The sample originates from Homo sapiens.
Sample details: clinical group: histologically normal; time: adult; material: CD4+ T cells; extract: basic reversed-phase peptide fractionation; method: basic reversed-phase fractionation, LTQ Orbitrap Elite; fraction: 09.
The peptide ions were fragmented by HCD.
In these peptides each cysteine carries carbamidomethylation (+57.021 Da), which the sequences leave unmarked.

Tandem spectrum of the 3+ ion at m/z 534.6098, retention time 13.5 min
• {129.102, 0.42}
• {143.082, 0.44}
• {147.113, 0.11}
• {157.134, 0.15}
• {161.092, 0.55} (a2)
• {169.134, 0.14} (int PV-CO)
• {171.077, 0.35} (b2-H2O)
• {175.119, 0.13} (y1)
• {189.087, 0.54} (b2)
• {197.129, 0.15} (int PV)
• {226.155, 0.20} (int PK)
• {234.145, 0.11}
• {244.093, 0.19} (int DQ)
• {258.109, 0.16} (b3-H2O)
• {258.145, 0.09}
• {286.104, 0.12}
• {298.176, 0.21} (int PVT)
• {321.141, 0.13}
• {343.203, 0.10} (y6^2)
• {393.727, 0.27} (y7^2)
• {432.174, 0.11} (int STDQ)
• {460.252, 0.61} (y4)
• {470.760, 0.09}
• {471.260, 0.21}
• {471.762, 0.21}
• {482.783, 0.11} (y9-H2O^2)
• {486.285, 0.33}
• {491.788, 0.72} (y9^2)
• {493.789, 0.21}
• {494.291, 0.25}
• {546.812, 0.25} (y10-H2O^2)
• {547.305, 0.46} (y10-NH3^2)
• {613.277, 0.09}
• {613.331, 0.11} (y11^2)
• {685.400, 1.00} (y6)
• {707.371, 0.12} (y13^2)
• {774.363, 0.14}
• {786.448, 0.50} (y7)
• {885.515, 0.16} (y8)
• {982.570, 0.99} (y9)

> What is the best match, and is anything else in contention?
STSTDQPVTPKPTSR, probability 0.99

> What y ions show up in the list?
y1, y4, y6, y7, y8, y9, y11 and y13.

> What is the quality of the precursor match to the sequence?
The error is +1.2 ppm relative to the theoretical m/z of 534.6092.